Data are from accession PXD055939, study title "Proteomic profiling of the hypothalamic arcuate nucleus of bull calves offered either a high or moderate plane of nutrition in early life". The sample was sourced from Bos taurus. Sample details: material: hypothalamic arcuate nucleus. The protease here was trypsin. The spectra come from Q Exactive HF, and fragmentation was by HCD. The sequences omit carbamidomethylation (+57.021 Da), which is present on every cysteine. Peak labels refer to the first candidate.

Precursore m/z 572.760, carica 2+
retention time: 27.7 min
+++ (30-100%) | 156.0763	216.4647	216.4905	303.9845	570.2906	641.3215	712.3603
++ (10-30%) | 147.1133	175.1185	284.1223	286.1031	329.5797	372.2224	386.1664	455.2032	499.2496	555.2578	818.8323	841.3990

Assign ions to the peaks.
156.0763 y1 +H, 386.1664 y3 +TE, 499.2496 y4 +I, 570.2906 y5 +A, 641.3215 y6 +A, 712.3603 y7 +A, 841.3990 y8 +E, 286.1031 b3-H2O

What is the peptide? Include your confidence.
DSTEAAAITEH (confidence 99%)

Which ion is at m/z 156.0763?
That's y1 at m/z 156.0763, in other words the last residue (H), charge 1+.

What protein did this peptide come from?
Protein disulfide-isomerase A4 (PDIA4, Q29RV1), residues 377 to 387.

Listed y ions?
y1, y3, y4, y5, y6, y7 and y8.

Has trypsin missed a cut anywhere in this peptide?
There are none.